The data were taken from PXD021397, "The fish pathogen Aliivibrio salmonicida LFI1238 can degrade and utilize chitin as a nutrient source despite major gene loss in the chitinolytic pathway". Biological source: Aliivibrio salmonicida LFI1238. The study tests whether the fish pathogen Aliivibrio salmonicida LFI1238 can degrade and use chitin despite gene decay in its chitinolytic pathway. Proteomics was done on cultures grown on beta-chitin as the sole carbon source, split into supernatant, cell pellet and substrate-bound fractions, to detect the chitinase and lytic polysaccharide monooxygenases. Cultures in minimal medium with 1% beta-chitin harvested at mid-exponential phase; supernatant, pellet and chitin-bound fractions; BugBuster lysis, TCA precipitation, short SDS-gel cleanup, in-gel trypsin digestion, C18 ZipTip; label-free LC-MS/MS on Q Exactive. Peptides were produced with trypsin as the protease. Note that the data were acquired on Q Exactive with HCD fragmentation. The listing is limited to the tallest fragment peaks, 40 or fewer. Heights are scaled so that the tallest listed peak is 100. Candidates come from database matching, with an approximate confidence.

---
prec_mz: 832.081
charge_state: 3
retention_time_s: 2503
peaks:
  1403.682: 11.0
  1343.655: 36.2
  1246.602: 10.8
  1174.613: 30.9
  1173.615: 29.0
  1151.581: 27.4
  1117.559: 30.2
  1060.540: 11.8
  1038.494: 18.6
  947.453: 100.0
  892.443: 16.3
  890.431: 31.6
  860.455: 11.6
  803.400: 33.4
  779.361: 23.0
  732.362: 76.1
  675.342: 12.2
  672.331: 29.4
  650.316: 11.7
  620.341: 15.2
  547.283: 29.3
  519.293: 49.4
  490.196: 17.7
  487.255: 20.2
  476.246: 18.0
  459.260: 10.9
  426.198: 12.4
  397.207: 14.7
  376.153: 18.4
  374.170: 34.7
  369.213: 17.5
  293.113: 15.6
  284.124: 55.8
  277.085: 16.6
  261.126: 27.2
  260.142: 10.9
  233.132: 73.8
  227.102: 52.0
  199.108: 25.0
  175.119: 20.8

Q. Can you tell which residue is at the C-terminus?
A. R, that is, arginine.

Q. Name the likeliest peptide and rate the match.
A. MKPEFIYEIPEGLGSAGQATAER
Posterior probability: 99%

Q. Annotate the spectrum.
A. 175.12 is y1, 476.25 is y4, 547.28 is y5, 675.34 is y6, 732.36 is y7, 803.40 is y8, 890.43 is y9, 947.45 is y10, 1060.54 is y11, 1117.56 is y12, 1246.60 is y13, 1343.66 is y14, 672.33 is y14^2+, 260.14 is b2, 1038.49 is b8, 1151.58 is b9, 199.11 is int(PE-CO), 227.10 is int(PE), 284.12 is int(PEG), 293.11 is int(YE), 374.17 is int(PEF), 397.21 is int(IPEG), 487.26 is int(PEFI), 650.32 is int(PEFIY), 779.36 is int(PEFIYE)

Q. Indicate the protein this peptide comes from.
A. Uncharacterized protein (VSAL_II0509, B6ERD0), residues 16 to 38.

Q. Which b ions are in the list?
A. b2, b8 and b9.

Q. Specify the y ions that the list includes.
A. y1, y4, y5, y6, y7, y8, y9, y10, y11, y12, y13 and y14.

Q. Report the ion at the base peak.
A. Peak m/z 947.453 -> y10: the last 10 residues (GSAGQATAER), charge 1+.